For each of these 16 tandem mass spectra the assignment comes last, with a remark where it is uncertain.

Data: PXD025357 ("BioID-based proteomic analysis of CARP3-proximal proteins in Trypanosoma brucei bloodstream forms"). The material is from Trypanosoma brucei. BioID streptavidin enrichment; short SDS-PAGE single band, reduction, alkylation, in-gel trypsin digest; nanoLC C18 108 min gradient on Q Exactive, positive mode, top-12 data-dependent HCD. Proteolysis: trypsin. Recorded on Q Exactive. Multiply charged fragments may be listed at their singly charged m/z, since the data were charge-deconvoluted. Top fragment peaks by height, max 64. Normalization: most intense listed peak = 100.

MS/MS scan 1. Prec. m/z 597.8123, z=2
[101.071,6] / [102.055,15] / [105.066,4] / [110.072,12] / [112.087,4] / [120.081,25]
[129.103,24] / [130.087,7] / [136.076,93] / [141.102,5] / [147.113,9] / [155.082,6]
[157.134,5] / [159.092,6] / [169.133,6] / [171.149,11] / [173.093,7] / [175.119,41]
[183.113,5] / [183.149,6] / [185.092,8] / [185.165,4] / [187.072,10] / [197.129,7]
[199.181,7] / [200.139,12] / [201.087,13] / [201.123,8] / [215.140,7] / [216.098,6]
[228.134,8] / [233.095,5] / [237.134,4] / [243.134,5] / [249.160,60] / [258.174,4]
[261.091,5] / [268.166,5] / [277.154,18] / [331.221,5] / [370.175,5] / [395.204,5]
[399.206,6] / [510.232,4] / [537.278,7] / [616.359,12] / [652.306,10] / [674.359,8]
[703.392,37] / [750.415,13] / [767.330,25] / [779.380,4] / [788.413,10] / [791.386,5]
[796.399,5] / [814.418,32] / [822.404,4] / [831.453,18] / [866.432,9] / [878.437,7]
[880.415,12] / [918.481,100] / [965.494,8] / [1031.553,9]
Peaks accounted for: y1 175.119, y5 616.359, y6 703.392, y7 831.453, y8 918.481, y9 1031.553, b2 277.154, y7-NH3 814.418, a2 249.160, int. LS-H2O 183.113, int. LS 201.123, int. SQ 216.098, Q immonium 101.071, R-NH3 immonium 112.087, Y immonium 136.076, W immonium 159.092
Peptide: YLSQSGWVVR (confidence 90%)

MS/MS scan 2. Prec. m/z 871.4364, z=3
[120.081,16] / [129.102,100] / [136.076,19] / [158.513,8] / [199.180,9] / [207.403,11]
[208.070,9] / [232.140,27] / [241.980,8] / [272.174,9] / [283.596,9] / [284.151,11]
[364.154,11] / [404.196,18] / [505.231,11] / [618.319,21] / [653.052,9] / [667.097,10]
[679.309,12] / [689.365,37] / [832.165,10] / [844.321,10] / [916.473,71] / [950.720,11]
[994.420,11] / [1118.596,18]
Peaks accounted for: y2 232.140, y4 404.196, y5 505.231, y6 618.319, y7 689.365, y10 916.473, b6 679.309, b9 994.420, F immonium 120.081, Y immonium 136.076
Peptide: LMYEAAPM(+15.99)AFLIEQAGGLALTGDGR isolated at M+1 (confidence 85%)

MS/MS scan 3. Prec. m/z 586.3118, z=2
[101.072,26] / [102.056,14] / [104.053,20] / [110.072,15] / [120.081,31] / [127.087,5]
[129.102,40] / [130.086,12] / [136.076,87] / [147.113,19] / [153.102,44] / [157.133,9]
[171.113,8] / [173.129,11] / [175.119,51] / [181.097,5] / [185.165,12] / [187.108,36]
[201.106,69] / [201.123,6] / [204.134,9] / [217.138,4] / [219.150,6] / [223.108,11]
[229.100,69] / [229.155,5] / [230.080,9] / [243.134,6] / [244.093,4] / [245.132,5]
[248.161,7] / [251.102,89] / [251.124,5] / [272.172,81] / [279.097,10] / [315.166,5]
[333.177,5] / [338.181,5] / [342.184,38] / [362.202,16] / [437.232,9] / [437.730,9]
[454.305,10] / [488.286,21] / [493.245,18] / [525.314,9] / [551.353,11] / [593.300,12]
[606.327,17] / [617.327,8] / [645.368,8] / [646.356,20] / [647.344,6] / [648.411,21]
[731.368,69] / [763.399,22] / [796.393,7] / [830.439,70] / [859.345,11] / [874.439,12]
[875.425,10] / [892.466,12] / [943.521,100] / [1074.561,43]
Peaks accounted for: y1 175.119, y4 488.286, y5 617.327, y6 731.368, y7 830.439, y8 943.521, y9 1074.561, b2 229.100, b3 342.184, a2 201.106, E immonium 102.056, M immonium 104.053
Peptide: PMLVNEALER (confidence 99%)

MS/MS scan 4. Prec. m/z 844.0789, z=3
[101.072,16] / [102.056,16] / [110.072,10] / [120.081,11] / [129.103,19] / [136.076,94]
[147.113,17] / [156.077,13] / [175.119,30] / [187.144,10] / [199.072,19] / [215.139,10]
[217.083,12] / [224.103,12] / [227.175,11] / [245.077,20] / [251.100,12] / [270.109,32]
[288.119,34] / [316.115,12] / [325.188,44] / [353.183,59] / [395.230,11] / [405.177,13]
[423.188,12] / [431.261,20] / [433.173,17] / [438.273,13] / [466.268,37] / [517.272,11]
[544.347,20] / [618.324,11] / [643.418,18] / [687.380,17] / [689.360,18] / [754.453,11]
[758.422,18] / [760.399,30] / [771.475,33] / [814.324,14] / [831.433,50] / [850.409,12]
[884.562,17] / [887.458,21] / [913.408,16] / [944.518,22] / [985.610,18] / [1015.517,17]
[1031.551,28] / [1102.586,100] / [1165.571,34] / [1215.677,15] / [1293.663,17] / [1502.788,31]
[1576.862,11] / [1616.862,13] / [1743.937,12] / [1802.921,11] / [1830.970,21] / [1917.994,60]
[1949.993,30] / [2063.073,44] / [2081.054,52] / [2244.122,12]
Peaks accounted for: y1 147.113, y4 431.261, y5 544.347, y6 643.418, y7 771.475, y8 884.562, y9 985.610, b8 913.408, y1-H2O 129.103, y7-NH3 754.453, y19-NH3 2081.054, Q immonium 101.072, E immonium 102.056, H immonium 110.072, F immonium 120.081
Peptide: GDEEFHVVDEADEATLQVLNAVK isolated at M+2 (confidence 90%)

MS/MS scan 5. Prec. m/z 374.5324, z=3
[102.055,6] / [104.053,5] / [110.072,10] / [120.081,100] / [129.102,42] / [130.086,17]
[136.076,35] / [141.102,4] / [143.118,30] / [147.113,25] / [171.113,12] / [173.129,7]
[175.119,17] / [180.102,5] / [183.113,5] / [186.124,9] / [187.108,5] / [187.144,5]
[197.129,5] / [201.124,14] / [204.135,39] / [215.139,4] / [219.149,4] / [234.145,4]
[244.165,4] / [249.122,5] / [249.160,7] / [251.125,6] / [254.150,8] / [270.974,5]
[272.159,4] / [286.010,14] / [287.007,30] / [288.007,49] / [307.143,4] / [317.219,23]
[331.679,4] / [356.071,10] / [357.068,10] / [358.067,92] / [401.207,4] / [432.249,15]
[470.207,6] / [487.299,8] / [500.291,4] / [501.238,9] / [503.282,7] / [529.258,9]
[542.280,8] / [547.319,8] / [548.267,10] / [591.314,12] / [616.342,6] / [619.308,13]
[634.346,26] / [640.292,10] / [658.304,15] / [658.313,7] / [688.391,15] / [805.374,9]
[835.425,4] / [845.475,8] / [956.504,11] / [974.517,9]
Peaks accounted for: y1 147.113, y2 204.135, y3 317.219, y4 432.249, y5 503.282, y8 845.475, y9 974.517, b4 548.267, b5 619.308, b7 805.374, y1-H2O 129.102, y1-NH3 130.086, y2-H2O 186.124, y2-NH3 187.108, y9-H2O 956.504, a2 249.122, a5 591.314, E immonium 102.055, F immonium 120.081
Peptide: FEKE(+14.02)AADIGK (confidence 50%) or FEK(+14.02)EAADIGK (confidence 30%) or FE(+14.02)KEAADIGK (confidence 10%)
Localization is not certain.

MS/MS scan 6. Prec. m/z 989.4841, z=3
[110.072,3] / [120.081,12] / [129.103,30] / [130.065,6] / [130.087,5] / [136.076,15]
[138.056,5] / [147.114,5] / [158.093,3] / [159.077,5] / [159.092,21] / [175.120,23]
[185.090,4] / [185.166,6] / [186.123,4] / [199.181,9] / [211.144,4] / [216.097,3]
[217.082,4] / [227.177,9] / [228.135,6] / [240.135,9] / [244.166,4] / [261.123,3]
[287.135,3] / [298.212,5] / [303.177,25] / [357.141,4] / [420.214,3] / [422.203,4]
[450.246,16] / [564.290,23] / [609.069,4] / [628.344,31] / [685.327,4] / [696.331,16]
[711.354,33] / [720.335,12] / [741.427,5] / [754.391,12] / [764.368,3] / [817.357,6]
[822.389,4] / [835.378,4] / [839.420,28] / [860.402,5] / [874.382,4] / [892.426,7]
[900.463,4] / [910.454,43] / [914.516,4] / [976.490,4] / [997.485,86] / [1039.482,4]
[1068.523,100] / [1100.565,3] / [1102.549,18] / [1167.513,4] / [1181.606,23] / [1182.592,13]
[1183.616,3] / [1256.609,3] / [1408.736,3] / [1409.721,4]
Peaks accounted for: y1 175.120, y2 303.177, y3 450.246, y4 564.290, y5 711.354, y6 839.420, y6^2 420.214, y7 910.454, y8 997.485, y9 1068.523, y10 1181.606, y13 1408.736, b5 720.335, b16^2 835.378, y1-NH3 158.093, y6-NH3 822.389, b2-H2O 240.135, int. SA 159.077, int. LL-CO 199.181, int. ES 217.082, int. LL 227.177, int. GGL 228.135, int. SAQ 287.135, int. LLA 298.212, F immonium 120.081, W immonium 159.092
Peptide: EKFWESTTSADTTAGGLLASAQFNFQR isolated at M+3 (confidence 99%)

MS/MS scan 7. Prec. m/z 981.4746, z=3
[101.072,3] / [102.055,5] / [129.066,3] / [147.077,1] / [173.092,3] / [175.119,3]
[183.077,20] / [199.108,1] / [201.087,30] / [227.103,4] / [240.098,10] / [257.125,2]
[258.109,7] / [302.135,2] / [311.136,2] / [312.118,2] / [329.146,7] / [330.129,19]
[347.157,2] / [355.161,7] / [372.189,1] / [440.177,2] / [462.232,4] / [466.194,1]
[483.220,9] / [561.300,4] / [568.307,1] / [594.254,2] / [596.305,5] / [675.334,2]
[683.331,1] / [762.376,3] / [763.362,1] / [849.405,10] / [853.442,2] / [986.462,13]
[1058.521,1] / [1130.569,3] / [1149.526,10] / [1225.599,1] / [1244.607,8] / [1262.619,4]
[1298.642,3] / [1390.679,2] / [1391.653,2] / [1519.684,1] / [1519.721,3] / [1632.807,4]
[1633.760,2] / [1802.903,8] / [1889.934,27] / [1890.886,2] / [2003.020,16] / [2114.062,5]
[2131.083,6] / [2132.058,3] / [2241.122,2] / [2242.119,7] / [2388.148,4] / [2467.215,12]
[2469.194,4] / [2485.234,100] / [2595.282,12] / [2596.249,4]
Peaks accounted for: y1 175.119, y7 986.462, y8 1149.526, y9 1262.619, y10 1391.653, y11 1519.721, y9-H2O 1244.607, Q immonium 101.072, E immonium 102.055
Peptide: SMISSLPPPYPSYQELYNTWHLC(+57.02)R isolated at M+3 (confidence 80%)

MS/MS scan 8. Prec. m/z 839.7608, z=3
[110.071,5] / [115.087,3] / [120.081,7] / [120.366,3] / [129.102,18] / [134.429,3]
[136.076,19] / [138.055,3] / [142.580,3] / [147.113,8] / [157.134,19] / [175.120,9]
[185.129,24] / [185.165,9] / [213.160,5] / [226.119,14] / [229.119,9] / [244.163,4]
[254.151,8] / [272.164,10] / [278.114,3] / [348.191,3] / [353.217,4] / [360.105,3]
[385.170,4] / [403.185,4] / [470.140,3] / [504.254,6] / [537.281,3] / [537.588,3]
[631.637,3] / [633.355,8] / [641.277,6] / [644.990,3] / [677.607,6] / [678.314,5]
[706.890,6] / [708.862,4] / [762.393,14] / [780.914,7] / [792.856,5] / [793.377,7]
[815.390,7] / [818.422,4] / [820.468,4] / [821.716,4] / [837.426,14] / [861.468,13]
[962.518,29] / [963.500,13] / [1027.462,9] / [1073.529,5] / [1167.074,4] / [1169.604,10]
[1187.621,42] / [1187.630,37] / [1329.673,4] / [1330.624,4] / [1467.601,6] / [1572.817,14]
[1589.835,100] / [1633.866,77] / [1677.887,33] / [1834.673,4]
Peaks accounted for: y1 147.113, y6 633.355, y7 762.393, y8 861.468, y9 962.518, y11 1187.630, y13^2 708.862, y15^2 837.426, y19^2 1073.529, b2 185.129, b3 272.164, b12 1329.673, y1-H2O 129.102, y10-NH3^2 537.281, y11-H2O 1169.604, b3-H2O 254.151, b4-H2O 353.217, a2 157.134, a3 244.163, int. DDE 360.105
Peptide: IASVDDELKETQPQTVEGQTTVK isolated at M+1 (confidence 99%)

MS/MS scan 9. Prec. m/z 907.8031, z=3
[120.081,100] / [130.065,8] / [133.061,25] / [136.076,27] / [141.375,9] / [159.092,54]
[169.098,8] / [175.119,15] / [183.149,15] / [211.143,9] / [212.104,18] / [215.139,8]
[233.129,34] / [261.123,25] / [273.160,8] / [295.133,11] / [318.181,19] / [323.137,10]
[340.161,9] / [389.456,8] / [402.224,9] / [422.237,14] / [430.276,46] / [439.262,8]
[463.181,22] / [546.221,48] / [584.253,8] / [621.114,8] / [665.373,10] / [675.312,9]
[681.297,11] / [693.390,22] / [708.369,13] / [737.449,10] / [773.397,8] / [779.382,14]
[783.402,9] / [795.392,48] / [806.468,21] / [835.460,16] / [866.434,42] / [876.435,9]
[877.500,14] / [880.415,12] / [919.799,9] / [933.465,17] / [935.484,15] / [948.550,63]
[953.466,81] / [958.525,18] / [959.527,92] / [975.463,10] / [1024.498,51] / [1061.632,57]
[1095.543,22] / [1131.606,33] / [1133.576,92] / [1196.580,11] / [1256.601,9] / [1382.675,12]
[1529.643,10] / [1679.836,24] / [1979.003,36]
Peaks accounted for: y1 175.119, y4 430.276, y5^2 273.160, y6 708.369, y7 795.392, y8 866.434, y9 953.466, y10 1024.498, y11 1095.543, y12 1196.580, b2 211.143, b4 422.237, b8 806.468, b9 877.500, b10 948.550, b11 1061.632, a2 183.149, int. PYSD 463.181, Y immonium 136.076
Peptide: IPNPITAVAAIPYSDTAASASYDGVVR isolated at M+2 (confidence 99%)

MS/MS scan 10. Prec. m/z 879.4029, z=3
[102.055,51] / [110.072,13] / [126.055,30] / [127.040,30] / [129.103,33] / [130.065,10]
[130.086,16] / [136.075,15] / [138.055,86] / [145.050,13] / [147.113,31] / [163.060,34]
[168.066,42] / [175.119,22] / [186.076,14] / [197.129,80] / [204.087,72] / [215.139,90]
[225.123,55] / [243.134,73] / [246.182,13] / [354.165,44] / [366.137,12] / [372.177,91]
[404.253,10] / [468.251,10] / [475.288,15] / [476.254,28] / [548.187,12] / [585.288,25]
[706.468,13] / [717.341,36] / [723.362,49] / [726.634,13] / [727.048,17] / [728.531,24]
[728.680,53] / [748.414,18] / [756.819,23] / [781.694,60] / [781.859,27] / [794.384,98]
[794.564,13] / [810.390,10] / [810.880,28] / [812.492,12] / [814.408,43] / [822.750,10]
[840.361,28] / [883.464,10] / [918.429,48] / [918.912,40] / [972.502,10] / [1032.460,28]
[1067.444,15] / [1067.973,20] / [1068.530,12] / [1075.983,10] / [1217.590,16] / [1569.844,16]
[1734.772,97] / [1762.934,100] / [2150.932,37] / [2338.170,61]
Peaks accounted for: y1 147.113, y2 246.182, y4 404.253, y5 475.288, y8 748.414, y10 972.502, y13 1217.590, y15^2 717.341, y16^2 781.859, y17^2 810.390, y18 1734.772, y19^2 918.429, y21^2 1032.460, y22 2150.932, y22^2 1075.983, b2 243.134, b3 372.177, y1-H2O 129.103, y1-NH3 130.086, y22-NH3^2 1067.444, b2-H2O 225.123, b3-H2O 354.165, a1 102.055, a2 215.139, H immonium 110.072
Peptide: ELEISNNTN(+0.98)GESEGSTSHSSVASAVK isolated at M+1 (confidence 85%)

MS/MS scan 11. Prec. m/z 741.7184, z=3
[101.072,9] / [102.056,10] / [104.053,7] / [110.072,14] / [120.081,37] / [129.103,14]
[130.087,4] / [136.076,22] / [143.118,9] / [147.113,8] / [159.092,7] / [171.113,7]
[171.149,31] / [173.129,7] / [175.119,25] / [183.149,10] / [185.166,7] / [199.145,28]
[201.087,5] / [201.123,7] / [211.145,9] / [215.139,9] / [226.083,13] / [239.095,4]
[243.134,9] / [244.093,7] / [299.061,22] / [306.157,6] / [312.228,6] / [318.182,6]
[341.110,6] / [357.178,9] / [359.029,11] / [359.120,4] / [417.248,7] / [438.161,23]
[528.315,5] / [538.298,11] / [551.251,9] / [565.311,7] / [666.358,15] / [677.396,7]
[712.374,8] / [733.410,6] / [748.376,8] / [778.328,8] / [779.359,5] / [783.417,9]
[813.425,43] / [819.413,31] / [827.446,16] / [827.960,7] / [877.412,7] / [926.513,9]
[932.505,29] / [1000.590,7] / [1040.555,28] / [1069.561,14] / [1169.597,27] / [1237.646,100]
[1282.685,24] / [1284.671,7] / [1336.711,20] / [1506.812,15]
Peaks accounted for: y1 175.119, y7 748.376, y8 819.413, y9 932.505, y10 1069.561, y12 1237.646, y13 1336.711, y15 1506.812, y16^2 827.446, b2 244.093, b3 359.120, b2-H2O 226.083, b3-H2O 341.110, b4-H2O 438.161, b5-H2O 551.251, a1 102.056, int. GI-CO 143.118, int. GI 171.113, int. PL-CO 183.149, int. PL 211.145, int. PAH 306.157, int. LFG 318.182, int. FGIV 417.248, int. PLFGI 528.315, H immonium 110.072, F immonium 120.081, W immonium 159.092
Peptide: ENDPLFGIVPAHIASTAAGWR isolated at M+1 (confidence 99%)

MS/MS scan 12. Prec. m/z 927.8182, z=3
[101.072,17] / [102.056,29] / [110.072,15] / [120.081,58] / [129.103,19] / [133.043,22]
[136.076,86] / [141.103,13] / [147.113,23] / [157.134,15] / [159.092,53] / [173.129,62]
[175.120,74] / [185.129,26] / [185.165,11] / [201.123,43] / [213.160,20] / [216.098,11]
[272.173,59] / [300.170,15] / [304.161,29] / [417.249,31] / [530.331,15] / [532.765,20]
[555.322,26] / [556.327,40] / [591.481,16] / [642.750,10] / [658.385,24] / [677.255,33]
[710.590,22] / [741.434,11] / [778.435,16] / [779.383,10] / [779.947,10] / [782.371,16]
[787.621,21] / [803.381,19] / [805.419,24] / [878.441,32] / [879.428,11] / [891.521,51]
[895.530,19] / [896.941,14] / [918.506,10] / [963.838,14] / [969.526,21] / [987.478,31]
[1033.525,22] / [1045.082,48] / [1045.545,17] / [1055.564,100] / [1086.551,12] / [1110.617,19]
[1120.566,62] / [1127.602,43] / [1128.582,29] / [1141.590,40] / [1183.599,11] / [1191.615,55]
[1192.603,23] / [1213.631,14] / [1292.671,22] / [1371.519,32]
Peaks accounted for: y1 175.120, y2 272.173, y9 895.530, y10 1055.564, y12 1213.631, b2 213.160, b9 987.478, b11 1183.599, a2 185.165, Q immonium 101.072, E immonium 102.056, C(cam) immonium 133.043
Peptide: VLGSEEQLMPVLVTASAC(+57.02)GPTVVAVPR isolated at M+1 (confidence 80%)

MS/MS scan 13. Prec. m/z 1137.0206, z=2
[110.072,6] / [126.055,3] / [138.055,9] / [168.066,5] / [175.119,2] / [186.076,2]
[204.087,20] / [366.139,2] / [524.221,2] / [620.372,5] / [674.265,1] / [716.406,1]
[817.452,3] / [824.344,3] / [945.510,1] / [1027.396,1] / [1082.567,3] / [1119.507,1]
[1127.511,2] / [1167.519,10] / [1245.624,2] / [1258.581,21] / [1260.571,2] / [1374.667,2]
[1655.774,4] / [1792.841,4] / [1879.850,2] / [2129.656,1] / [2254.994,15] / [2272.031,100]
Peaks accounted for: y1 175.119, y6 716.406, y7 817.452, y8 945.510, y9 1082.567, y10 1245.624, y11 1374.667, y14 1655.774, y15 1792.841, y16 1879.850, b6 674.265, b9 1027.396, precursor-H2O^2 1127.511, precursor 2272.031, H immonium 110.072
Peptide: MNFSHGSHEYHQTTINNVR isolated at M+1 (confidence 90%)

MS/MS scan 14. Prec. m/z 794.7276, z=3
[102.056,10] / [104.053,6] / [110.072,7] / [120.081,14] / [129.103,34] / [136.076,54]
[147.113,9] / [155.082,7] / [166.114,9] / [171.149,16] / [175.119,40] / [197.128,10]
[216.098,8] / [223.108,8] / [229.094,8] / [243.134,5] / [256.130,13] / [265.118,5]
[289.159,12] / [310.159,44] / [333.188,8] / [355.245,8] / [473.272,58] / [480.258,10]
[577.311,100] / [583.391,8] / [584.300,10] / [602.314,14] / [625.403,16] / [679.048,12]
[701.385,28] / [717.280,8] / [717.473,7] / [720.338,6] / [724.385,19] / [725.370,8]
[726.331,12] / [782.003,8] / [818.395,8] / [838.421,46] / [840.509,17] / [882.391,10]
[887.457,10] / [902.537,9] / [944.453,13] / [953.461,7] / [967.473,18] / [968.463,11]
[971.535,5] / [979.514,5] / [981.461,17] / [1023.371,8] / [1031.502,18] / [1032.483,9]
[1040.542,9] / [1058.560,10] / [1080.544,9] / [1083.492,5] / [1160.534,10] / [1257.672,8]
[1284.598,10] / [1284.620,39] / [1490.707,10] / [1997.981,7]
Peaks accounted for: y1 147.113, y5 473.272, y6 602.314, y7 701.385, y10 1031.502, y11 1160.534, b5 625.403, b8 971.535, b9 1058.560, y1-H2O 129.103, y6-H2O 584.300, int. PAS 256.130, E immonium 102.056, M immonium 104.053, Y immonium 136.076
Peptide: LRELITNMSYESNEVEPASAK isolated at M+1 (confidence 99%)

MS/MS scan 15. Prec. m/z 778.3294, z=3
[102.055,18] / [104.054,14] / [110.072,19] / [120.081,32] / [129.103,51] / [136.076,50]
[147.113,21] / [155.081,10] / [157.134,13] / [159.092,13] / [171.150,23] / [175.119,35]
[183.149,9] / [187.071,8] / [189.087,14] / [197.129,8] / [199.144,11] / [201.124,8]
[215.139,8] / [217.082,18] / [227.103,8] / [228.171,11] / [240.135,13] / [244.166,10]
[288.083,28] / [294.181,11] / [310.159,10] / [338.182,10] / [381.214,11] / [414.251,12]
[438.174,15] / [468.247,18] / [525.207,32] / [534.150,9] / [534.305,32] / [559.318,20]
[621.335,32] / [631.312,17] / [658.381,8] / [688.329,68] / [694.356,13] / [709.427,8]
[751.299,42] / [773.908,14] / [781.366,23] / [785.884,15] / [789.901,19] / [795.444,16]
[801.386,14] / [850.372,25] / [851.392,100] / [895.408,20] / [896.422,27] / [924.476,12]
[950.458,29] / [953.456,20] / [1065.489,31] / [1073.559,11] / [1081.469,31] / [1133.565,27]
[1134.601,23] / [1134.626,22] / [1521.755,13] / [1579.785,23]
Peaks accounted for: y1 147.113, y2 294.181, y3 381.214, y4 468.247, y5 631.312, y6 688.329, y7 851.392, y8 950.458, y9 1065.489, y19^2 1081.469, b4 438.174, b5 525.207, b7 751.299, b8 850.372, y1-H2O 129.103, int. ES-CO 189.087, int. ES 217.082, int. PE 227.103, int. N(+0.98)GD 288.083, E immonium 102.055, M immonium 104.054, H immonium 110.072, F immonium 120.081, Y immonium 136.076
Peptide: GNHESPEVN(+0.98)GDMDVYGYSSFK (confidence 80%) or GNHESPEVNGDMDVYGYSSFK isolated at M+1 (confidence 10%)
Deamidation and a 13C precursor both add about 1 Da.

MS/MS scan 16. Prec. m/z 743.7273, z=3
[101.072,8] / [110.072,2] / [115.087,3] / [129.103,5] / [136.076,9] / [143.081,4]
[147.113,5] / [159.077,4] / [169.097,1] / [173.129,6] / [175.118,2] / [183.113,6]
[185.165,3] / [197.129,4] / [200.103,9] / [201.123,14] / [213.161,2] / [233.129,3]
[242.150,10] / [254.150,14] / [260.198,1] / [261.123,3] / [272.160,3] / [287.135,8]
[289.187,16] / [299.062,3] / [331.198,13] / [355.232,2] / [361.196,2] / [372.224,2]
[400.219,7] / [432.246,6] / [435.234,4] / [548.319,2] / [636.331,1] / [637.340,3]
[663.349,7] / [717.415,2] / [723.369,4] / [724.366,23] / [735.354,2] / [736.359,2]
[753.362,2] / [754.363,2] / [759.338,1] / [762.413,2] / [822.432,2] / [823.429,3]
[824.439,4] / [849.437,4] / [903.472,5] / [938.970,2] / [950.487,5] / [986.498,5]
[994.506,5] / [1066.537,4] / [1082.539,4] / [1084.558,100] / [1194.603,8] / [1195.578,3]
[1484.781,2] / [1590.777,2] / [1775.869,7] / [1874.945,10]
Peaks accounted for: y1 147.113, y2 260.198, y7 717.415, y9 903.472, y14 1590.777, y16 1775.869, y17 1874.945, y18^2 994.506, y18^3 663.349, b2 143.081, b3 242.150, b4 355.232, y1-H2O 129.103, a2 115.087, H immonium 110.072, Y immonium 136.076
Peptide: AAVIVANHYAMK(+57.02)ADSGLEALK (confidence 20%) or AAVIVANH(+57.02)YAMKADSGLEALK (confidence 15%)
Localization is not certain.